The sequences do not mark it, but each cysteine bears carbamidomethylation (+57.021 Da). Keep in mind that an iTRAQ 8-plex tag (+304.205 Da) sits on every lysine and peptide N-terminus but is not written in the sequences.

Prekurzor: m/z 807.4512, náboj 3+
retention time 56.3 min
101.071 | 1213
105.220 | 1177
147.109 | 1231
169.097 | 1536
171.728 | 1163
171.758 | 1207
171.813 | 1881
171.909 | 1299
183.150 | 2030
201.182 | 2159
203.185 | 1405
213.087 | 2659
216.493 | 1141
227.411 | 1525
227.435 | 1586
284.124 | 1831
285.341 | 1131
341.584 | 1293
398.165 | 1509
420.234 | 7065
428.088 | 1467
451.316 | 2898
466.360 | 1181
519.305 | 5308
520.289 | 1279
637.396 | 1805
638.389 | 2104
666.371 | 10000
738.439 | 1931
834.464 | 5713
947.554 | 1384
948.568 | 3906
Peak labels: y1 +K (451.316) | y2 +W (637.396) | y3 +T (738.439) | y5 +PL (948.568) | b1 +D (420.234) | b2 +V (519.305) | b3 +F (666.371) | b5 +PA (834.464) | b6 +L (947.554) | a3 (638.389) | internal-PA (169.097) | internal-PD (213.087) | internal-PDA (284.124) | internal-PDAN (398.165) | immonium Q (101.071)
Matches:
- DVFPALQPDANPLTWK (99%)
Chemical formula: C99[13C]14H174N26[15N]2O30
Calculated mass: 2419.3361 Da
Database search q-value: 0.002
Source protein: Alpha-aminoadipic semialdehyde synthase, mitochondrial (AASS, A0A452E0Y4)
Measured neutral mass: 2419.332 Da

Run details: The specimen is from Capra hircus. Enzyme: trypsin. The measurements were made on Q Exactive HF.